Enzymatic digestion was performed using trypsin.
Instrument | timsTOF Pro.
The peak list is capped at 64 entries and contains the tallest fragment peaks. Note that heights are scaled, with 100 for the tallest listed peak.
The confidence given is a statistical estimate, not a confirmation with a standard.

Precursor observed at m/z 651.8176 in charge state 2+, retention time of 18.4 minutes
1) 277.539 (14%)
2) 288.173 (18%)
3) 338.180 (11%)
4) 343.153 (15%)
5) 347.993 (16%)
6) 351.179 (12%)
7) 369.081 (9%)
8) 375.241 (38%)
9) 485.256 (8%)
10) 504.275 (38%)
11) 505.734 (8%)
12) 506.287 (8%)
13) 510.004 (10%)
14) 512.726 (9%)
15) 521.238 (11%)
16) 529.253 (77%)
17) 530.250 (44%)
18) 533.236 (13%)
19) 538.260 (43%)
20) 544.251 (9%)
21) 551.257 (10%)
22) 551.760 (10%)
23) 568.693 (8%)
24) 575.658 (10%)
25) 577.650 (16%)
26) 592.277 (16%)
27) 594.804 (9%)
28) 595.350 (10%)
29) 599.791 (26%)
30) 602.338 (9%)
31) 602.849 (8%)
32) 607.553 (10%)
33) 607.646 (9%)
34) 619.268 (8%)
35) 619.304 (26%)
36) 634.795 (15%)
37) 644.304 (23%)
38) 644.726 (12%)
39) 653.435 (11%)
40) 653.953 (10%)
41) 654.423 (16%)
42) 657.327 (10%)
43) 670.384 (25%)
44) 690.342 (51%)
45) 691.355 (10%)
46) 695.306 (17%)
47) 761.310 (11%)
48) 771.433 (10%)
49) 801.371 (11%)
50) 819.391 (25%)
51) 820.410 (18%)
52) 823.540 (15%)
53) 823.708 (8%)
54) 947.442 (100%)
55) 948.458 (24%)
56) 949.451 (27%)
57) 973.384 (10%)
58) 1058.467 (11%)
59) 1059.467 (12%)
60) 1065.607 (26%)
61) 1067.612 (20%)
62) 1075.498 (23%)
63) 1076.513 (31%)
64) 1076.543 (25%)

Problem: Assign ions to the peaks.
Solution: 375.241: y3 +LSR | 504.275: y4 +E | 619.304: y5 +D | 690.342: y6 +A | 819.391: y7 +E | 947.442: y8 +Q | 1075.498: y9 +Q | 538.260: y9++ | 594.804: y10++ +L | 801.371: y7-H2O | 1058.467: y9-NH3 | 529.253: y9-H2O++ | 338.180: b3-H2O | 1059.467: y9-NH3 M+1

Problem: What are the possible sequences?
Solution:
* NLQQEADELSR: 0.99

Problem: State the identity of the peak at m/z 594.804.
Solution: Ion: y10++. m/z: 594.804. Corresponds to the last 10 residues (LQQEADELSR), charge 2+.

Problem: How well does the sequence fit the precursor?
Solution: The m/z calculates to 651.8179, so the error is -0.4 ppm.

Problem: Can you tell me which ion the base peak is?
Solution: At m/z 947.442: y8, corresponding to the last 8 residues (QEADELSR), charge 1+.

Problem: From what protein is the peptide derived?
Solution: Laminin subunit alpha-4 (LAMA4, A0A6P3TGC1), residues 596 to 606; the same sequence is also encoded elsewhere (other genes: 1).